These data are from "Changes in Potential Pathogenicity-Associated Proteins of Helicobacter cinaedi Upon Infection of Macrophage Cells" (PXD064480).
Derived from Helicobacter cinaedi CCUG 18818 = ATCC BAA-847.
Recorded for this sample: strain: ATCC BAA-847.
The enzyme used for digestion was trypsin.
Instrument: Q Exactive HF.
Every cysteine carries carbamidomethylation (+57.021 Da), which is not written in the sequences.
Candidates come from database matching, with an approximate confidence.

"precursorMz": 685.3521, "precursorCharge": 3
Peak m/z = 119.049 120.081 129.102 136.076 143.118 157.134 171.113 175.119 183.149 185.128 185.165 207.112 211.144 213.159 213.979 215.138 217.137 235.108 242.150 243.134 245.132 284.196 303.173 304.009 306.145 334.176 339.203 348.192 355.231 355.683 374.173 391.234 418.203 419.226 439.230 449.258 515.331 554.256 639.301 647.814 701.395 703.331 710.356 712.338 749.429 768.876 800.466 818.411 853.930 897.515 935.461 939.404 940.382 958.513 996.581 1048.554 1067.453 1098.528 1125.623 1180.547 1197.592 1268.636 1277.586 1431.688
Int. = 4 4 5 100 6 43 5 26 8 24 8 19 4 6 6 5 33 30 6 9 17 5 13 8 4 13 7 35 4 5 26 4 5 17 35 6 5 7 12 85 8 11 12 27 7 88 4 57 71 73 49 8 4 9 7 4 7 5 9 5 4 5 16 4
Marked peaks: y1 +R (175.119), y3 +TY (439.230), y4 +D (554.256), y5 +R (710.356), y5^2 (355.683), y10^2 (647.814), y11^2 +E (712.338), y12^2 +L (768.876), y13^2 +V (818.411), y14^2 +A (853.930), y15^2 +Y (935.461), b2 +AL (185.128), b3 +Y (348.192), b4 +A (419.226), y7-NH3 (939.404), y8-NH3 (1067.453), y9-NH3 (1180.547), y10-NH3 (1277.586), y10-NH3^2 (639.301), y11-H2O^2 (703.331), a2 (157.134), a4 (391.234), internal AV-CO (143.118), internal AV (171.113), internal PL-CO (183.149), internal VL-CO (185.165), internal YA-CO (207.112), internal PL (211.144), internal VL (213.159), internal LE-CO (215.138), internal YA (235.108), internal LQ (242.150), internal LE (243.134), internal AVL (284.196), internal YAV (334.176), internal PLQ (339.203), immonium Y (136.076)
Rank 1: ALYAVLEPLQMDRDTYR
Reliability: firm, 99%
Formula: C91H144N24O28S
Mass error: +2.0 ppm
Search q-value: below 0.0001
Organism: Helicobacter cinaedi
Neutral mass: 2053.034 Da
Stretches of unproven order: A1-L2, P8-D12, T15-Y16
Another precursor seems to contribute: MIEVPVGEAVLGR (2+, m/z 685.38): b2 (245.132), b3 (374.173), y5 (515.331), y7 (701.395), y8 (800.466), y9 (897.515), y10 (996.581), y11 (1125.623)